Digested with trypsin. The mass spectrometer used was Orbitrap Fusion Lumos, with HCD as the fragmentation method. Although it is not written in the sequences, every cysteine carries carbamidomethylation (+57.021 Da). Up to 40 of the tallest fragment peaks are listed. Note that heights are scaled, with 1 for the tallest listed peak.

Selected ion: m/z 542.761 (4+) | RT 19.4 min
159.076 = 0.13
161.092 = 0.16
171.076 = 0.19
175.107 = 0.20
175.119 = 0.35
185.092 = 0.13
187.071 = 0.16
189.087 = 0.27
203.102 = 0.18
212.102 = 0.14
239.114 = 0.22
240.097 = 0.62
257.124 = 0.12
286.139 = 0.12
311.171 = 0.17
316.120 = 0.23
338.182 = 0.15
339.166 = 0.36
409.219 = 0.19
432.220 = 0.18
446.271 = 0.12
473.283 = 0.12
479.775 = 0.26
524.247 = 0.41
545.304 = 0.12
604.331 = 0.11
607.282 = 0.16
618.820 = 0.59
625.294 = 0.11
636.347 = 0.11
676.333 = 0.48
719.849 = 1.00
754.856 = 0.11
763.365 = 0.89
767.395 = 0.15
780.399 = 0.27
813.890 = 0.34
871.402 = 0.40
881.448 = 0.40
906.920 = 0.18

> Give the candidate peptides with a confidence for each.
1) QQVADTSSDYDREKLQER: confident

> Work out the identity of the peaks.
175.119  y1 +R
432.220  y3 +QE
545.304  y4 +L
479.775  y7(2+) +REK
618.820  y9(2+) +YD
676.333  y10(2+) +D
719.849  y11(2+) +S
763.365  y12(2+) +S
813.890  y13(2+) +T
871.402  y14(2+) +D
906.920  y15(2+) +A
257.124  b2 +QQ
754.856  y12-NH3(2+)
239.114  b2-H2O
240.097  b2-NH3
338.182  b3-H2O
339.166  b3-NH3
409.219  b4-H2O
524.247  b5-H2O
625.294  b6-H2O
159.076  internal AD-CO
161.092  internal TS-CO
171.076  internal TS-H2O
187.071  internal AD
189.087  internal TS
286.139  internal VAD
Probably co-isolated: TTTGSYIANR (2+, m/z 542.27): b2 203.102, y4 473.283, y5 636.347, y7 780.399, y8 881.448